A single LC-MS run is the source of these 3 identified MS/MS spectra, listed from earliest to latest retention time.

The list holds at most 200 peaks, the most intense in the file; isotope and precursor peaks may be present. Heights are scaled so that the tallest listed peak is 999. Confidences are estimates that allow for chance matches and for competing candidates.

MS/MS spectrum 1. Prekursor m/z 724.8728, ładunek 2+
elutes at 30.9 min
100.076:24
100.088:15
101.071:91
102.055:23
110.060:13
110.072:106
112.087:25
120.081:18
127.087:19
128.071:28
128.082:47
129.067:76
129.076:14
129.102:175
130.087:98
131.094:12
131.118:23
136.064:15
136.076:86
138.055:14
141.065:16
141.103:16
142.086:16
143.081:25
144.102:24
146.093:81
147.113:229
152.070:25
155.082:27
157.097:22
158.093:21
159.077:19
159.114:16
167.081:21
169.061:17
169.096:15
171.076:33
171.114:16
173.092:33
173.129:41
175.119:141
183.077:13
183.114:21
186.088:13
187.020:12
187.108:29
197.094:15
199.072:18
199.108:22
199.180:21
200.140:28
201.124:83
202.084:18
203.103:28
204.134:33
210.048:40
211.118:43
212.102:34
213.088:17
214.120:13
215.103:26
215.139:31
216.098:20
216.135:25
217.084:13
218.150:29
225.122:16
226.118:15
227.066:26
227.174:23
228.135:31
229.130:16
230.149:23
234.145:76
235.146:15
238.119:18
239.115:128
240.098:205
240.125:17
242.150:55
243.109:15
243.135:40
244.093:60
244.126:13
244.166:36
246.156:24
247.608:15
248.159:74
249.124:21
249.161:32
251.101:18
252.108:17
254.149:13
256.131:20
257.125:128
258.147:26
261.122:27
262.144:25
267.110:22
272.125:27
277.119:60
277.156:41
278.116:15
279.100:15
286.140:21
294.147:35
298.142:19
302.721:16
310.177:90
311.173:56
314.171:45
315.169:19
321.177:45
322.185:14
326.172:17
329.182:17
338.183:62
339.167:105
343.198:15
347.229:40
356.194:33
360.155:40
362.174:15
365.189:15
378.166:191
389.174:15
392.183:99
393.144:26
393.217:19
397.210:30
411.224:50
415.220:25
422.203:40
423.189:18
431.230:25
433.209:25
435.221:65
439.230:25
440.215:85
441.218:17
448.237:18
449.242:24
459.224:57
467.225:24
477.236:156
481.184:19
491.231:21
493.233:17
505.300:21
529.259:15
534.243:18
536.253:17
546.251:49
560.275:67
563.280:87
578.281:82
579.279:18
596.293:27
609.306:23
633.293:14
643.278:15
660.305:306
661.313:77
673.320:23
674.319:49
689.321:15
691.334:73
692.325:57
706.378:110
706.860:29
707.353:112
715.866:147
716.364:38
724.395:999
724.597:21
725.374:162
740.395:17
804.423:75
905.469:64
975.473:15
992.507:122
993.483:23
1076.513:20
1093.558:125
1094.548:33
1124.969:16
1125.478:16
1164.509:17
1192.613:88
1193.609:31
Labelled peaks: 147.113 (y1) | 234.145 (y2) | 321.177 (y3) | 435.221 (y4) | 563.280 (y5) | 691.334 (y6) | 804.423 (y7) | 905.469 (y8) | 992.507 (y9) | 1093.558 (y10) | 1192.613 (y11) | 257.125 (b2) | 356.194 (b3) | 129.102 (y1-H2O) | 130.087 (y1-NH3) | 216.135 (y2-H2O) | 546.251 (y5-NH3) | 673.320 (y6-H2O) | 674.319 (y6-NH3) | 975.473 (y9-NH3) | 1076.513 (y10-NH3) | 239.115 (b2-H2O) | 240.098 (b2-NH3) | 338.183 (b3-H2O) | 339.167 (b3-NH3) | 439.230 (b4-H2O) | 440.215 (b4-NH3) | 740.395 (b7-H2O) | 101.071 (a1) | 229.130 (a2) | 715.866 (parent-H2O^2) | 311.173 (int QVT-H2O) | 329.182 (int QVT) | 343.198 (int TLQ) | 235.146 (y2+i) | 441.218 (b4-NH3+i) | 716.364 (parent-H2O^2+i) | 1193.609 (y11+i)
Best candidate: QQVTSTLQQNSSK 99%
Mods: none; Formula: C58H101N19O24; Theoretical neutral mass: 1447.7267 Da; Precursor mass error: +3.0 ppm; Taxon: Caenorhabditis elegans; Residues the ladder does not order: none

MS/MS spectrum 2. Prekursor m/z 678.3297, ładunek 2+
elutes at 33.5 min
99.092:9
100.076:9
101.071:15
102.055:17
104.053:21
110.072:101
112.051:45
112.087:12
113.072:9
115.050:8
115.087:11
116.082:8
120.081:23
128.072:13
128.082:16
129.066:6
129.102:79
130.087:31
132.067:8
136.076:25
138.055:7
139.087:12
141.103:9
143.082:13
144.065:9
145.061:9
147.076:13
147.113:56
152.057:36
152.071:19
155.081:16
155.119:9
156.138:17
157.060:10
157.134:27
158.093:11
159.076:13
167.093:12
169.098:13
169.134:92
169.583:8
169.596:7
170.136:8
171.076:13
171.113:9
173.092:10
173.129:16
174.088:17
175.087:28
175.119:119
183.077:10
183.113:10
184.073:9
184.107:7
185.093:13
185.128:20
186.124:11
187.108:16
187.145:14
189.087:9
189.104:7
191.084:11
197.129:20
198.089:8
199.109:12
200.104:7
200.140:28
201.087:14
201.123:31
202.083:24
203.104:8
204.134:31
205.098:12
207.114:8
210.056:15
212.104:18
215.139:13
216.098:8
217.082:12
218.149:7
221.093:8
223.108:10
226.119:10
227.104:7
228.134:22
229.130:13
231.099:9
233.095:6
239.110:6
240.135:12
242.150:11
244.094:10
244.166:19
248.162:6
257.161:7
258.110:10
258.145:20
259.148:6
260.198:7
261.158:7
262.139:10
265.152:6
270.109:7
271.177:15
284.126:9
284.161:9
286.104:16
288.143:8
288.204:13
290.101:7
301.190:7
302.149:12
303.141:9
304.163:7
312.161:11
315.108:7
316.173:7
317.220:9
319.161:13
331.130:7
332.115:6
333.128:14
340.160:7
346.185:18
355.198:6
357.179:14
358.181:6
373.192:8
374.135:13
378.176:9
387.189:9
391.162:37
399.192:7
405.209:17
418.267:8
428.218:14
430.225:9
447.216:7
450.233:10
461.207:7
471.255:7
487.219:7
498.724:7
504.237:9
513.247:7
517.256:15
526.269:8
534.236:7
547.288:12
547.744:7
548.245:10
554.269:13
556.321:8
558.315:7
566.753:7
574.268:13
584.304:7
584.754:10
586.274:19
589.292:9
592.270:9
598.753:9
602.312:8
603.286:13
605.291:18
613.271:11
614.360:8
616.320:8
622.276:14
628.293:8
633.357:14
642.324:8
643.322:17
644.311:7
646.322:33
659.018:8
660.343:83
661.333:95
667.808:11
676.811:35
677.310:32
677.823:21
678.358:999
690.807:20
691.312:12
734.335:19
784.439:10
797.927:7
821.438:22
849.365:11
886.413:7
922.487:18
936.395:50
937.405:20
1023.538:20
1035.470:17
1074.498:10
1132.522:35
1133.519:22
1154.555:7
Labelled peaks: 147.113 (y1) | 260.198 (y2) | 317.220 (y3) | 418.267 (y4) | 633.357 (y6) | 821.438 (y8) | 922.487 (y9) | 1023.538 (y10) | 202.083 (b2) | 129.102 (y1-H2O) | 130.087 (y1-NH3) | 184.073 (b2-H2O) | 174.088 (a2) | 101.071 (imm Q) | 104.053 (imm M)
Best candidate: NSMTTSTSQTGLK 90%
Mods: none; Formula: C53H94N16O23S; Theoretical neutral mass: 1354.6398 Da; Precursor mass error: +3.7 ppm; Taxon: Caenorhabditis elegans; Residues the ladder does not order: N1-S2, S6-T7, S8-Q9

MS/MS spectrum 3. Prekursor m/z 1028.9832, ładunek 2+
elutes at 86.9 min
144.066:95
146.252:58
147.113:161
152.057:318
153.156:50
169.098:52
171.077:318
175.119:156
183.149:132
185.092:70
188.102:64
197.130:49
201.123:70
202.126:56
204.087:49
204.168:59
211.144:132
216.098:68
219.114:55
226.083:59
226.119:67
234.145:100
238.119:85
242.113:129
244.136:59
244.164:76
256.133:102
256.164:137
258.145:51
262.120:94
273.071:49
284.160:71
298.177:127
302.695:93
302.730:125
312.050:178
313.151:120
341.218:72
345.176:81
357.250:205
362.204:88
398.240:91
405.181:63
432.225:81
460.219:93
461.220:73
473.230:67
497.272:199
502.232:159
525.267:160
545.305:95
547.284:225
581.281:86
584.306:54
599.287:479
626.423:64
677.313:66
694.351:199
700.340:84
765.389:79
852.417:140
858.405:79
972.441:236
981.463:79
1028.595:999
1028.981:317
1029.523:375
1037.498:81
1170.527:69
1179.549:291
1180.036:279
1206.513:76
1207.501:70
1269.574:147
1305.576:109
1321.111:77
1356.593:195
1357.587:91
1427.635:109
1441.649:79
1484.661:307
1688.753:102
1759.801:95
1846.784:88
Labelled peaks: 147.113 (y1) | 234.145 (y2) | 362.204 (y3) | 547.284 (y5) | 694.351 (y6) | 765.389 (y7) | 852.417 (y8) | 981.463 (y9) | 1269.574 (y12) | 1356.593 (y13) | 1427.635 (y14) | 1484.661 (y15) | 1688.753 (y17) | 1759.801 (y18) | 972.441 (y20^2) | 211.144 (b2) | 298.177 (b3) | 345.176 (y3-NH3) | 473.230 (y4-NH3) | 183.149 (a2) | 1028.981 (parent^2) | 216.098 (int SAG) | 262.120 (int GFG) | 313.151 (int PSAG) | 460.219 (int PSAGF) | 1357.587 (y13+i)
Best candidate: LPSAGFGASSSNESAFGQQSK 99%
Mods: none; Formula: C87H133N25O33; Theoretical neutral mass: 2055.9498 Da; Precursor mass error: +1.0 ppm; Taxon: Caenorhabditis elegans; Residues the ladder does not order: G5-F6, S10-N12, G17-Q18

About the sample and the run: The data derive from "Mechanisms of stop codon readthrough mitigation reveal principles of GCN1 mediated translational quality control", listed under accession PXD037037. Species in the dataset: Caenorhabditis elegans and Homo sapiens. The sample was digested using trypsin. Acquisition: HCD on Q Exactive HF.